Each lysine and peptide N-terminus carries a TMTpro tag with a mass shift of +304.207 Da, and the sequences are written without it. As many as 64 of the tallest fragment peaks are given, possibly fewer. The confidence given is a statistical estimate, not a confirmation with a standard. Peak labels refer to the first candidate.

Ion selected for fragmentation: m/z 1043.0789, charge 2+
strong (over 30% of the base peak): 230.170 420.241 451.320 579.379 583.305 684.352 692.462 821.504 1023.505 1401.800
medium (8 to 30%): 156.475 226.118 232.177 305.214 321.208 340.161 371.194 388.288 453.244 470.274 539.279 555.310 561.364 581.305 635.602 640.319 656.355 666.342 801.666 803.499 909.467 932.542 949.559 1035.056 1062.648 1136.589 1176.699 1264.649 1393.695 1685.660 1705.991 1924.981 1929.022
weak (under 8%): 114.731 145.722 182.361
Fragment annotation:
451.320,y1
579.379,y2
692.462,y3
821.504,y4
949.559,y5
1062.648,y6
1176.699,y7
1401.800,y9
420.241,b1
583.305,b2
684.352,b3
909.467,b5
1023.505,b6
1136.589,b7
1264.649,b8
1393.695,b9
561.364,y2-H2O
803.499,y4-H2O
932.542,y5-NH3
666.342,b3-H2O
555.310,a2
656.355,a3
226.118,internal-PQ
340.161,internal-PQN
371.194,internal-LQE
453.244,internal-PQNL
581.305,internal-PQNLQ
305.214,intact tag
Best match: DYTPQNLQELQK
Probability: 99%
Modifications: only the fixed ones; Calculated monoisotopic mass: 2084.1399 Da; Intensity explained: 79%; Cleavages seen: 10 of 11; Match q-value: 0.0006; From protein: Indolethylamine N-methyltransferase (Inmt, P40936); Position in protein: 86-97; Precursor neutral mass: 2084.143 Da; Specificity: one end was not made by the enzyme

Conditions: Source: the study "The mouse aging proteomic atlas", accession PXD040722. Derived from Mus musculus. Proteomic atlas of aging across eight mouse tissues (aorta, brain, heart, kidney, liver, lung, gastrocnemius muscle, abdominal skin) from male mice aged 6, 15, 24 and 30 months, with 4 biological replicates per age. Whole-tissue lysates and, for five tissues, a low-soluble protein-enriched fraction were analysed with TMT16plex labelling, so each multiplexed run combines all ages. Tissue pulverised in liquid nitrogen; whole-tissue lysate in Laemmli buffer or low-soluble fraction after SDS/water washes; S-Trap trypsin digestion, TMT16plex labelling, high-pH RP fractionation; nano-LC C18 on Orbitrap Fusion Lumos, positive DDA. For digestion, trypsin was used. Mass spectrometer used: Orbitrap Fusion Lumos.